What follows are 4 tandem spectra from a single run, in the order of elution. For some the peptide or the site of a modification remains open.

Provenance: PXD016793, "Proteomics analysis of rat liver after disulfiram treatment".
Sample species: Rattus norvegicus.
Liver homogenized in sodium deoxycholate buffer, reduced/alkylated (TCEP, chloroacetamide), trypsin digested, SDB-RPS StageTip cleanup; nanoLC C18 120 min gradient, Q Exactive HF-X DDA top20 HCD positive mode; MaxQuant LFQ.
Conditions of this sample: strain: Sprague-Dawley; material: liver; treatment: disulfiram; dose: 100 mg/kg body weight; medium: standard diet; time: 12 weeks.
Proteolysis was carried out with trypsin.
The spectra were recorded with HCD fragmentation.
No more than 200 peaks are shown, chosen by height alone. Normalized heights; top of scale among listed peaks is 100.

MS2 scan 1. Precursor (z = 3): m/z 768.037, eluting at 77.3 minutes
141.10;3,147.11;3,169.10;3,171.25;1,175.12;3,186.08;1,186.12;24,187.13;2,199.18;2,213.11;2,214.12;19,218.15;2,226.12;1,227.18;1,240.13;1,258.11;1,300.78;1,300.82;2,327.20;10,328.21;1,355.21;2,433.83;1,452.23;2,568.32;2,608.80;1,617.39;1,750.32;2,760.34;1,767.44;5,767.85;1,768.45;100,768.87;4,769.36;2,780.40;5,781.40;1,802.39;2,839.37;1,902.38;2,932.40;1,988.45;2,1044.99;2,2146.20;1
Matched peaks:
a2	186.12
b2	214.12
b3	327.20
b7-NH3	780.40
y1	147.11
y5	568.32
internal-II-CO	199.18
a2 13C	187.13
y2	218.15
y17++	988.45
y4-NH3	452.23
y3	355.21
y18++	1044.99
y7	802.39
b7-NH3 13C	781.40
b3 13C	328.21
internal-II	227.18
Peptide: NVIIWGNHSSTQYPDVNHAK + a sodium ion in place of a proton (+21.982 Da) (site open) - 0.40; else anything else - 0.60

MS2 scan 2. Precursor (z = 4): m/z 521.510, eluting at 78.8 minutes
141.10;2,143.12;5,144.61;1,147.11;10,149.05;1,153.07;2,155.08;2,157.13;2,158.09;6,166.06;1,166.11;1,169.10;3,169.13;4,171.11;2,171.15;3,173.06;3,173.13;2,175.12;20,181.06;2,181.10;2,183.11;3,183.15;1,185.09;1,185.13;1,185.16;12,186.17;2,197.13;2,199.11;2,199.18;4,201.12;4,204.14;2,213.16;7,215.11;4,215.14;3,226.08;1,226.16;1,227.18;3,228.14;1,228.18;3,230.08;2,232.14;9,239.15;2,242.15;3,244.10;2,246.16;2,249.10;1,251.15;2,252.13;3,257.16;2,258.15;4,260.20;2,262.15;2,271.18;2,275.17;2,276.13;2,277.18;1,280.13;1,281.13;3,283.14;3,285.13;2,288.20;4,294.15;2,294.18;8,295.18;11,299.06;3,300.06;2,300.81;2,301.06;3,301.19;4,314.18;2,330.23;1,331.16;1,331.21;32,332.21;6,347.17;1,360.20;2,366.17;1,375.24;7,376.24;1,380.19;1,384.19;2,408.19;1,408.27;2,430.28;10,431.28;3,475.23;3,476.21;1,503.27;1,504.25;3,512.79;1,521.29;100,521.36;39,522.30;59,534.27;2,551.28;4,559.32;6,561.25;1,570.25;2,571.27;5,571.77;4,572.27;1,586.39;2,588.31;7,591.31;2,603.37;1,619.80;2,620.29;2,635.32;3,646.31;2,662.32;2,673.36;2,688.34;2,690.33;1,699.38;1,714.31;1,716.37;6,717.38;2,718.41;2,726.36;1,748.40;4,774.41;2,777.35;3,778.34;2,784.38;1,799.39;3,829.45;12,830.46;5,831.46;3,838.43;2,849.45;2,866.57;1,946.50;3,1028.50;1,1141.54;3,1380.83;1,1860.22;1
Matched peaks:
y3	331.21
y1	175.12
y4	430.28
y2	232.14
y11-H2O++	588.31
y5	559.32
y1-NH3	158.09
y3 13C	332.21
b9++	571.27
b9++ 13C	571.77
y2-NH3	215.11
b6	777.35
y4 13C	431.28
b9	1141.54
y3-NH3	314.18
y6	673.36
b10++	619.80
y7	774.41
b5	662.32
b11-H2O++	646.31
b3	331.16
y3++	166.11
Peptide: SDKW[Dioxidation]IDIHNPATNEVVGR - 0.85; else anything else - 0.15

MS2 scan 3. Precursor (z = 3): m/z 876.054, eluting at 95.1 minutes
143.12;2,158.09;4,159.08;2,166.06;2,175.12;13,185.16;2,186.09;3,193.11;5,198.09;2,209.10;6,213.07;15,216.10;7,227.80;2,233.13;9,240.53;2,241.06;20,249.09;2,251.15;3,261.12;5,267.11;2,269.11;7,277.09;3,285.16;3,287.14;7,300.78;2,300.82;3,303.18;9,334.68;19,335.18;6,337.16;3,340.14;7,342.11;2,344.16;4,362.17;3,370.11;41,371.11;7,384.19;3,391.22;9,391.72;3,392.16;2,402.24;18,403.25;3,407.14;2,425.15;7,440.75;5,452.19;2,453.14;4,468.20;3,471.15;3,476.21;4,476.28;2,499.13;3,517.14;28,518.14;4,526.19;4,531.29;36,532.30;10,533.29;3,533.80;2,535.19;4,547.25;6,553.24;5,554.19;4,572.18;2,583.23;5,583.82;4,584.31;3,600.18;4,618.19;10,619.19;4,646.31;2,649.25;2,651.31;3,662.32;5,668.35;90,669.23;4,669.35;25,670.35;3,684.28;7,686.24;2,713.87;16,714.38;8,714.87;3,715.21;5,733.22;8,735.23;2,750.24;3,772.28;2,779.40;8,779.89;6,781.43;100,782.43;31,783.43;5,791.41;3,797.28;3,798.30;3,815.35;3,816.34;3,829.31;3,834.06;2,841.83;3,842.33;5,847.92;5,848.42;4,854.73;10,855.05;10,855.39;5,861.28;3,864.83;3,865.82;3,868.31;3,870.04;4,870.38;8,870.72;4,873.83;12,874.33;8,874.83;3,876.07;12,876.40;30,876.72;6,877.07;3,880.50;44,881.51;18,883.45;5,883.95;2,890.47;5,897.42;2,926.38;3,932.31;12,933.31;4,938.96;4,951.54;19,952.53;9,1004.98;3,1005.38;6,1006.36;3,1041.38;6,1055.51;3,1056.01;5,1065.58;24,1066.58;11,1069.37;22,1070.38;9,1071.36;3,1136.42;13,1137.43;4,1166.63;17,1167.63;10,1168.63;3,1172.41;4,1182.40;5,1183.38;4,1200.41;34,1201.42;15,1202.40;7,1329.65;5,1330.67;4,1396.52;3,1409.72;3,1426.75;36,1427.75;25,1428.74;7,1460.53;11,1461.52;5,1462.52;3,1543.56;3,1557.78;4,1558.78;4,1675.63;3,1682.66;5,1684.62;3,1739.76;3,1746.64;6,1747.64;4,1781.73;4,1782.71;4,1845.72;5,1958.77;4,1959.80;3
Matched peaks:
y6	781.43
y5	668.35
y7	880.50
b3	370.11
y12	1426.75
y4	531.29
b10	1200.41
y6 13C	782.43
b4	517.14
y5 13C	669.35
y12 13C	1427.75
y9	1065.58
b9	1069.37
b2	241.06
y8	951.54
y5++	334.68
y3	402.24
y7 13C	881.51
y10	1166.63
y12++	713.87
b10 13C	1201.42
a2	213.07
y1	175.12
b10-CH4SO	1136.42
b8	932.31
b15++	873.83
y9 13C	1066.58
b12	1460.53
precursor-CH4SO+++	854.73
y10 13C	1167.63
b5	618.19
y4 13C	532.30
internal-PY-CO	233.13
y2	303.18
y6++	391.22
b6	733.22
b15++ 13C	874.33
precursor-NH3+++	870.38
y12++ 13C	714.38
y13++	779.40
internal-TN	216.10
internal-HM	269.11
internal-AHM	340.14
b3 13C	371.11
internal-TNA	287.14
y5++ 13C	335.18
b9-CH4SO	1005.38
b15	1746.64
internal-AH	209.10
a9	1041.38
internal-PYTNA	547.25
y13++ 13C	779.89
y7++	440.75
y14++	847.92
y15++	883.45
b10-H2O	1182.40
b6-H2O	715.21
b16	1845.72
internal-PY	261.12
y6 13C2	783.43
b15-CH4SO	1682.66
b5-CH4SO	554.19
b4 13C	518.14
y14++ 13C	848.42
y13	1557.78
y13 13C	1558.78
b16-CH4SO	1781.73
b15 13C	1747.64
b8 13C	933.31
b10-NH3	1183.38
b5-H2O	600.18
y10++	583.82
precursor-NH3+++ 13C	870.72
y1-NH3	158.09
y16-NH3++	938.96
internal-PYT-H2O	344.16
b9++	535.19
precursor-H2O+++	870.04
y17++	1004.98
b12-CH4SO	1396.52
y5 13C2	670.35
internal-NA	186.09
b15++ 13C2	874.83
internal-NAV	285.16
b7-CH4SO	797.28
internal-EM[Oxidation]	277.09
y6++ 13C	391.72
internal-PYT	362.17
b15-H2O++	864.83
internal-QAHM	468.20
y10 13C2	1168.63
b13-H2O	1543.56
b14-H2O++	829.31
y18++	1055.51
b8-CH4SO	868.31
y12-NH3	1409.72
b4-H2O	499.13
internal-QAH	337.16
b14	1675.63
y3 13C	403.25
y5-NH3	651.31
internal-IH	251.15
y12++ 13C2	714.87
b7	861.28
y9++	533.29
internal-DQAH	452.19
internal-HE	267.11
y8++	476.28
y15++ 13C	883.95
a3	342.11
internal-MPY	392.16
internal-TN-H2O	198.09
internal-M[Oxidation]T	249.09
Peptide: C[Pyro-carbamidomethyl]PEM[Oxidation]TDQAHMPYTNAVIHEVQR - 0.75; else anything else - 0.25

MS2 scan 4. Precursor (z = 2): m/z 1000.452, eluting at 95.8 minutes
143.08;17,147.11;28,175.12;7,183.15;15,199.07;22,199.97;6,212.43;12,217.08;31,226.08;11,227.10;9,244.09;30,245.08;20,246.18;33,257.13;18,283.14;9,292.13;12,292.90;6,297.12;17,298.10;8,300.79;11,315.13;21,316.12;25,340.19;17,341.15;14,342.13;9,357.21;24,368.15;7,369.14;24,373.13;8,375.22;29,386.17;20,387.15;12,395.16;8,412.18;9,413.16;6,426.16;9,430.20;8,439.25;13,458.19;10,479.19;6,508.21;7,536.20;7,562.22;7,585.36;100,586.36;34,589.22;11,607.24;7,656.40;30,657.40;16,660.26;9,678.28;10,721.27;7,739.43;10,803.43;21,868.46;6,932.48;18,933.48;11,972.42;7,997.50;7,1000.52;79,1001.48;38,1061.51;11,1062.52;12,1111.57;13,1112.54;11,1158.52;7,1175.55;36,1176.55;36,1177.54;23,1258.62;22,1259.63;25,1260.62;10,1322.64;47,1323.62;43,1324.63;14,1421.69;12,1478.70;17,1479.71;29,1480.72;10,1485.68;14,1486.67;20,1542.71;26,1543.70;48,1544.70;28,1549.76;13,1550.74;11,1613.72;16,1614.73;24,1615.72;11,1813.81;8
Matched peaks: -
Peptide: no peptide assigned